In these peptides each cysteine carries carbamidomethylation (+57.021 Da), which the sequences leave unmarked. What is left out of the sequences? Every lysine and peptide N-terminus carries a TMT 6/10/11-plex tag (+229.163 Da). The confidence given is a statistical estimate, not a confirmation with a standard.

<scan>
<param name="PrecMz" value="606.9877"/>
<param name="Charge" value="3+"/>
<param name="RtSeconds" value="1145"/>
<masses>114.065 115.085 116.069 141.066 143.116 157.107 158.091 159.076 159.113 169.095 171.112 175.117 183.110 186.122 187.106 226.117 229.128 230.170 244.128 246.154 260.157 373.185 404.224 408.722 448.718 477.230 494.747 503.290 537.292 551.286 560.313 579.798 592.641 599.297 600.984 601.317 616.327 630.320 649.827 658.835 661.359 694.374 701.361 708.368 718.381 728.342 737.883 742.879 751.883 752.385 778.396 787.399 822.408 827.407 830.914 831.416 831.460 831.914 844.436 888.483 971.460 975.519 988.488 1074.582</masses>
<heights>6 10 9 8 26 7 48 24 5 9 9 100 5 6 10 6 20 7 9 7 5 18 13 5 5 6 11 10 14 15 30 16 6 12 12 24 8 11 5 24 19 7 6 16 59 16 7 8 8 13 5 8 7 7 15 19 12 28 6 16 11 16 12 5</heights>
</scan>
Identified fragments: 175.117 -> y1 +R, 246.154 -> y2 +A, 404.224 -> y4 +SA, 503.290 -> y5 +V, 560.313 -> y6 +G, 661.359 -> y7 +T, 718.381 -> y8 +G, 831.460 -> y9 +L, 888.483 -> y10 +G, 975.519 -> y11 +S, 1074.582 -> y12 +V, 737.883 -> y15++ +RDE, 616.327 -> b3 +DRD, 373.185 -> b4++ +E, 844.436 -> b5 +V, 988.488 -> b7 +SG, 494.747 -> b7++, 551.286 -> b8++ +L, 579.798 -> b9++ +G, 630.320 -> b10++ +T, 658.835 -> b11++ +G, 708.368 -> b12++ +V, 751.883 -> b13++ +S, 787.399 -> b14++ +A, 157.107 -> y1-H2O, 158.091 -> y1-NH3, 229.128 -> y2-NH3, 701.361 -> y8-NH3, 599.297 -> b3-NH3, 728.342 -> b4-NH3, 827.407 -> b5-NH3, 971.460 -> b7-NH3, 649.827 -> b11-H2O++, 742.879 -> b13-H2O++, 778.396 -> b14-H2O++, 600.984 -> precursor-H2O+++, 601.317 -> precursor-NH3+++, 141.066 -> int. GT-H2O, 143.116 -> int. GL-CO, 159.076 -> int. GT, 159.113 -> int. VS-CO, 169.095 -> int. VS-H2O, 171.112 -> int. GL, 187.106 -> int. VS, 226.117 -> int. VSG-H2O, 244.128 -> int. VSG, 230.170 -> whole tag, 752.385 -> b13++ M+1
Proposed peptide: DRDEVSGLGTGVSAAR
Match confidence: very strong, 99%
Modified residues: only the fixed ones | Elemental formula: C71[13C]4H128N23[15N]O28 | Share of listed intensity explained: 83% | Cleavages seen: 14 of 15 | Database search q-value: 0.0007 | Precursor neutral mass: 1817.941 Da

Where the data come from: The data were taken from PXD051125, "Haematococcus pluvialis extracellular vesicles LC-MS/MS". Recorded for this sample: organism: Haematococcus pluvialis; material: extracellular vesicles from culture medium; treatment: high light (350 µmol/m2/s) and sodium acetate (45 mM) stress; extract: exosome protein extraction kit, tryptic peptides; method: TMT labelling, HPLC fractionation, LC-MS/MS. Proteins were subjected to digestion with trypsin.